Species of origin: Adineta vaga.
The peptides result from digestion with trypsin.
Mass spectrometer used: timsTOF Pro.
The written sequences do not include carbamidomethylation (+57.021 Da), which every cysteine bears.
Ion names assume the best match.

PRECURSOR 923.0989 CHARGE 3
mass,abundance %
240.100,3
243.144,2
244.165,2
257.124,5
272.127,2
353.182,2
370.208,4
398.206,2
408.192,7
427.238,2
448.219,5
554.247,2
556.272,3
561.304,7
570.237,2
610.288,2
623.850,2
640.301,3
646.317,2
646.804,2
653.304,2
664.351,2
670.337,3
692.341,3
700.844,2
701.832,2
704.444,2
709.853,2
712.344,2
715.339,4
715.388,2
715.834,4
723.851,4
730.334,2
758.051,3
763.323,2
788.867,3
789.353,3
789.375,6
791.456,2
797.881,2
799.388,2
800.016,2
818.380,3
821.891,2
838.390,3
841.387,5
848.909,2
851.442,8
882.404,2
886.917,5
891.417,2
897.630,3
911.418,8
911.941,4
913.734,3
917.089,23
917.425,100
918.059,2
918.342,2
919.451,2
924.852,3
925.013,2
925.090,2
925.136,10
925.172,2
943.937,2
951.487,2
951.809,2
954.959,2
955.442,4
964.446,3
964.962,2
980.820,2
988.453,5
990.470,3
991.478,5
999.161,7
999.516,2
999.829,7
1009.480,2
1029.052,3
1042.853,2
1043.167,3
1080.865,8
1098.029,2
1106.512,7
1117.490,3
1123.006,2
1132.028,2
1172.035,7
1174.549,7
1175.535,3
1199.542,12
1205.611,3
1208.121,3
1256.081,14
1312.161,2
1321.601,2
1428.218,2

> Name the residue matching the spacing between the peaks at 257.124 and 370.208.
The interval measures 113.084 and matches leucine or isoleucine (L/I), residue mass 113.084.

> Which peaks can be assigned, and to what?
408.192 y3; 841.387 y7; 988.453 y8; 1174.549 y9; 1321.601 y10; 821.891 y13^2; 954.959 y15^2; 990.470 y16^2; 1106.512 y18^2; 1199.542 y20^2; 1256.081 y21^2; 257.124 b2; 370.208 b3; 556.272 b5; 723.851 b13^2; 653.304 y5-17; 240.100 b2-17; 353.182 b3-17; 640.301 b6-17; 554.247 b10-18^2; 646.317 b12-18^2; 646.804 b12-17^2; 715.339 b13-17^2; 788.867 b14-17^2; 955.442 b16-17^2; 1172.035 b20-17^2; 917.089 precursor-18^3; 917.425 precursor-17^3

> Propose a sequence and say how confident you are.
QQLGETMAHEIAHFWFGNYVTCK
Assignment confidence: confident
Other candidates: n/a

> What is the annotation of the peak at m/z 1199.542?
Assignment for m/z 1199.542: y20^2, i.e. the last 20 residues (GETMAHEIAHFWFGNYVTCK), charge 2+.

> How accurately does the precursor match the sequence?
A theoretical m/z of 923.0967 puts the error at +2.4 ppm.

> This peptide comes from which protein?
Aminopeptidase (EDS130_LOCUS17988, A0A814LBF0, Adineta ricciae), residues 354 to 376 (shared; other genes: 10).